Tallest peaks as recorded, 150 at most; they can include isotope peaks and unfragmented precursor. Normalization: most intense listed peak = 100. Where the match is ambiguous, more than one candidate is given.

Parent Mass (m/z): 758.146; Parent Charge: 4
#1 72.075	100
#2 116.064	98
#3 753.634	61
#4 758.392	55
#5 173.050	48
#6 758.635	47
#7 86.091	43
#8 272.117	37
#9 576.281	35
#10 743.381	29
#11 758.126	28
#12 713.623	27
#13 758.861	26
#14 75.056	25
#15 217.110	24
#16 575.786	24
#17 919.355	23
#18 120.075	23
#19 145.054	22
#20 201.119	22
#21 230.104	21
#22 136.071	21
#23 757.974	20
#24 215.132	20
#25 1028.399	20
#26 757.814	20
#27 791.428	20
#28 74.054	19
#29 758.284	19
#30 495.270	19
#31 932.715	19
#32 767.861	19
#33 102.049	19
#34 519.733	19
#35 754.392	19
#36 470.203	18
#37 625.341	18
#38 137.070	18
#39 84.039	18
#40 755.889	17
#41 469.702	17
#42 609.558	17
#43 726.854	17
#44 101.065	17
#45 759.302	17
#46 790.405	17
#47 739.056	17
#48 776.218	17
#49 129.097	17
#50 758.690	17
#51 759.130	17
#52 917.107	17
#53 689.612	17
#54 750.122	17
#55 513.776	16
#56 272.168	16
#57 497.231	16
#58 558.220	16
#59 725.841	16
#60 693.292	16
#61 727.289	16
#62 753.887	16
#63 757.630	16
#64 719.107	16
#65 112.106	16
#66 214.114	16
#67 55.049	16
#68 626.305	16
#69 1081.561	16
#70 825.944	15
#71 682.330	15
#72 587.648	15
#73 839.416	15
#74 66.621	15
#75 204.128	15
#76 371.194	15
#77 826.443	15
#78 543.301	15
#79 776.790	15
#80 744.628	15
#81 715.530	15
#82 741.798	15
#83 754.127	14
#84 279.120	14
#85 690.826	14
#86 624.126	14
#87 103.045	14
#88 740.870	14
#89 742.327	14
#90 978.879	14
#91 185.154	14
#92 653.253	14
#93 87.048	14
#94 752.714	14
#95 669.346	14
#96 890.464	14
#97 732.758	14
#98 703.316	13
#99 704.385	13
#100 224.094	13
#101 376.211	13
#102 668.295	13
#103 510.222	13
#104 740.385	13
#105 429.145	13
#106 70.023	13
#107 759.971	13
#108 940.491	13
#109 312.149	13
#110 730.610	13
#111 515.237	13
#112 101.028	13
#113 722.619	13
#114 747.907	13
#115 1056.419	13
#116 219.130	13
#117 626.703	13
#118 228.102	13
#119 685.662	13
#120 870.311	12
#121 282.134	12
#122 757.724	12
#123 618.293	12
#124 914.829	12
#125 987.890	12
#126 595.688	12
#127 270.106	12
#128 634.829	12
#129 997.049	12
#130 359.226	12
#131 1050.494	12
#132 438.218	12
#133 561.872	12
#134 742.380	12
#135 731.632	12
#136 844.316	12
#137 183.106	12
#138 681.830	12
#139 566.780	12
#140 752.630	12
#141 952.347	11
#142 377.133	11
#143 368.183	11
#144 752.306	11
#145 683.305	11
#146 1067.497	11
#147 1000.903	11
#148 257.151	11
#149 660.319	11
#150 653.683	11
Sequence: none found
Measured neutral mass: 3028.555 Da

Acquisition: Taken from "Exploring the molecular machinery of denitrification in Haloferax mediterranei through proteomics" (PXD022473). Biological source: Haloferax mediterranei ATCC 33500. Sample conditions: strain: R-4 (ATCC 33500); material: membrane fraction (detergent micelles); genotype: wild type; treatment: anaerobic with 50 mM nitrate (denitrifying); time: 6 days anaerobic incubation; medium: 20% salt water with 0.5% yeast extract; extract: Triton X-100 solubilised membrane proteins; method: reversed-phase peptide LC, positive ESI QTOF, Auto MS/MS. The digesting enzyme was trypsin. Tandem mass spectra were obtained by CID.